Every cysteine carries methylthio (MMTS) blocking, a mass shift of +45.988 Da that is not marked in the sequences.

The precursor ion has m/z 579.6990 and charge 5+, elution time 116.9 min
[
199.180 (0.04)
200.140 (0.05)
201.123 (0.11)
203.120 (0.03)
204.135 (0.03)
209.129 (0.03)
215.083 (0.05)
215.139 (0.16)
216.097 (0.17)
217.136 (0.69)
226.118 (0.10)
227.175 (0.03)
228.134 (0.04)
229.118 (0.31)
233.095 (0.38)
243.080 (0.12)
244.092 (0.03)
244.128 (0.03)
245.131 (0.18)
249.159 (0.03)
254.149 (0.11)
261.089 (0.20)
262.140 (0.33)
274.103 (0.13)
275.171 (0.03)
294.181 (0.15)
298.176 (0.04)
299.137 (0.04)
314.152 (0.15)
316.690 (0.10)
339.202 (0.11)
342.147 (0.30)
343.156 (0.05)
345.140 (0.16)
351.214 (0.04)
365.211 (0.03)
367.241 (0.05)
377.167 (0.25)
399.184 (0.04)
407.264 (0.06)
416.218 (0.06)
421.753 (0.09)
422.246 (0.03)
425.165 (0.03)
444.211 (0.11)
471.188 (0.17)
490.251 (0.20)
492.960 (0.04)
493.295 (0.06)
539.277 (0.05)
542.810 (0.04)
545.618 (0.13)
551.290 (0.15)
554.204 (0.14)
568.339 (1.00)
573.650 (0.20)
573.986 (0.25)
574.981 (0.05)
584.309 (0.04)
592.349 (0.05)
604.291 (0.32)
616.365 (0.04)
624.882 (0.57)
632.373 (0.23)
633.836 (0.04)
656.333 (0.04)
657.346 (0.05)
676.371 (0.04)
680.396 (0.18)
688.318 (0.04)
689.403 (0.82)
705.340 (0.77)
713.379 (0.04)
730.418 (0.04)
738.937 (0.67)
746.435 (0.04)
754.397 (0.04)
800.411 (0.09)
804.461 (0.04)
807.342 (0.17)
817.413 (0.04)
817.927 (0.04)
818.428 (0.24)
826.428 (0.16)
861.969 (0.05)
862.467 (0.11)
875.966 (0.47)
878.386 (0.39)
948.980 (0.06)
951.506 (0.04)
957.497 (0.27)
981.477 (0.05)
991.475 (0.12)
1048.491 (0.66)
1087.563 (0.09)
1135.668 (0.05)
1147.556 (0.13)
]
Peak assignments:
262.140	y2 +DK
377.167	y3 +D
490.251	y4 +I
604.291	y5 +N
705.340	y6 +T
818.428	y7 +L
981.477	y8 +Y
633.836	b11^2
754.397	b13^2 +LQ
826.428	b15^2 +SG
551.290	b15^3
875.966	b16^2 +V
584.309	b16^3
957.497	b17^2 +Y
244.128	y2-H2O
688.318	y6-NH3
800.411	y7-H2O
226.118	b2-NH3
817.413	b15-H2O^2
817.927	b15-NH3^2
948.980	b17-NH3^2
444.211	int TNID
Proposed peptide: KNFKPQGSIEHLQSGVYYLTNIDDK - 90%
Modified residues: none; Formula: C130H200N34O41; Calculated mass: 2893.4610 Da; Explained intensity: 26%; Bond coverage: 11 of 24; Precursor neutral mass: 2893.459 Da; Residues the ladder does not order: K1-H11, L12-Q13, S14-G15, D24-K25

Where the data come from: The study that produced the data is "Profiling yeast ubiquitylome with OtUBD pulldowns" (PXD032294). Sample species: Saccharomyces cerevisiae. Sample details: material: whole cell lysate, affinity pulldown eluate; medium: YPD; time: mid-exponential phase. Enzyme: trypsin. Measurements were performed with Q Exactive as the instrument.